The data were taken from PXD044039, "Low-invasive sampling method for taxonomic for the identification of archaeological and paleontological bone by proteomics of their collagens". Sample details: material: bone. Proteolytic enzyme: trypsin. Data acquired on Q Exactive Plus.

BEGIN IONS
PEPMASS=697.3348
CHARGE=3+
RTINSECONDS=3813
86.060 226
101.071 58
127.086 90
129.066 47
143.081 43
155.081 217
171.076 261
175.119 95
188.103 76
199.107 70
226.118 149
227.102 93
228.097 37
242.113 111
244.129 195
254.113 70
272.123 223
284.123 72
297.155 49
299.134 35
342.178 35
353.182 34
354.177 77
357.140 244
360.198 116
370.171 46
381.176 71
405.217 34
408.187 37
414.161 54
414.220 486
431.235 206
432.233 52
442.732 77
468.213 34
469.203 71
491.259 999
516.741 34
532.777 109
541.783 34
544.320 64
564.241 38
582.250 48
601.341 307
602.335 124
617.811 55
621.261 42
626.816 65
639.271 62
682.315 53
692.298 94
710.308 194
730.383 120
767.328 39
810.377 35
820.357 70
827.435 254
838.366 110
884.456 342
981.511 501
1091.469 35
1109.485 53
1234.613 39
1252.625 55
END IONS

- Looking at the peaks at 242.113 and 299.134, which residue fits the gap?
  Between the peaks lies a gap of 57.021, matching glycine (G), for which the residue mass is 57.021.

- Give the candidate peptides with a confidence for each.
  GSPGSDGPAGAPGTPGPQ(+0.98)GIAGQR
ID confidence: 98%

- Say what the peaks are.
  m/z 101.071: immonium Q
m/z 127.086: internal-PG-CO
m/z 129.066: internal-AG
m/z 155.081: internal-PG
m/z 175.119: y1
m/z 199.107: internal-TP
m/z 226.118: internal-GPA
m/z 227.102: internal-PQ(+0.98)
m/z 242.113: b3
m/z 284.123: internal-GPQ(+0.98)
m/z 297.155: internal-PAGA
m/z 299.134: b4
m/z 353.182: internal-PGTP
m/z 357.140: internal-PGSD
m/z 360.198: y3
m/z 381.176: internal-PGPQ(+0.98)
m/z 414.161: internal-PGSDG
m/z 414.220: y8(2+)
m/z 431.235: y4
m/z 442.732: y9(2+)
m/z 491.259: y10(2+)
m/z 532.777: y11-H2O(2+)
m/z 541.783: y11(2+)
m/z 544.320: y5
m/z 601.341: y6
m/z 730.383: y7
m/z 827.435: y8
m/z 884.456: y9
m/z 981.511: y10
m/z 1091.469: b14-H2O
m/z 1109.485: b14

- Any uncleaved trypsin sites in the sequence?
  The peptide contains none.

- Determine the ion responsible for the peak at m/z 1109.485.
  m/z 1109.485 is due to b14, that is, the first 14 residues (GSPGSDGPAGAPGT), charge 1+.